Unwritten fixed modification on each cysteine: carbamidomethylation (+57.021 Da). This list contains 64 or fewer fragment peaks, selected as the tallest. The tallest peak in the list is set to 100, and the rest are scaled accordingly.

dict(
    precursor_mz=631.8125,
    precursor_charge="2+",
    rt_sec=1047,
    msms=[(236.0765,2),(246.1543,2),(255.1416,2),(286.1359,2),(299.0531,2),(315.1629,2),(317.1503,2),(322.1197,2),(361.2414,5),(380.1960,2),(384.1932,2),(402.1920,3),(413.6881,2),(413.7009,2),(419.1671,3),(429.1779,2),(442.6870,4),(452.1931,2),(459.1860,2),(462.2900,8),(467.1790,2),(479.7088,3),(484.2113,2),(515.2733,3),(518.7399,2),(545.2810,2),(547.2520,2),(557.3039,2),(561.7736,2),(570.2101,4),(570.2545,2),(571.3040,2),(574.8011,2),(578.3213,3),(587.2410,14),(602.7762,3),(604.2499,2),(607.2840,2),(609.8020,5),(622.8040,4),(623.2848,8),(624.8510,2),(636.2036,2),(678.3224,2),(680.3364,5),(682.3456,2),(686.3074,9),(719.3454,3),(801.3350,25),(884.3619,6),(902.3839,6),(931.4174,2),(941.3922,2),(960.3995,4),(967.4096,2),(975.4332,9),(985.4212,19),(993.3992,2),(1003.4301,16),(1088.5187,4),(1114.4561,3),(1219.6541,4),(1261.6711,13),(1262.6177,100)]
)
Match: DRDAEVDTTLK
Probability: 99%
PTMs: none
Molecular formula: C51H87N15O22
Precursor error: -3.6 ppm
Explained intensity: 62%
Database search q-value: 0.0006
Order taken from the database: D1-E5, L10-K11
Assigned peaks:
361.2414	y3
462.2900	y4
587.2410	b5
686.3074	b6
801.3350	b7
902.3839	b8
1003.4301	b9
570.2101	b5-NH3
442.6870	b8-H2O++
985.4212	b9-H2O
975.4332	a9
622.8040	parent-H2O++
1262.6177	parent

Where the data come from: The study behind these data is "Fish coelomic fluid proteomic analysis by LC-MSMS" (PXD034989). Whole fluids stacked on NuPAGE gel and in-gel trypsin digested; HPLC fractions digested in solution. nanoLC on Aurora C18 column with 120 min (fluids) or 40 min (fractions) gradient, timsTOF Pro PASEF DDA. Enzyme used for proteolysis: trypsin. The measurements were made on timsTOF Pro.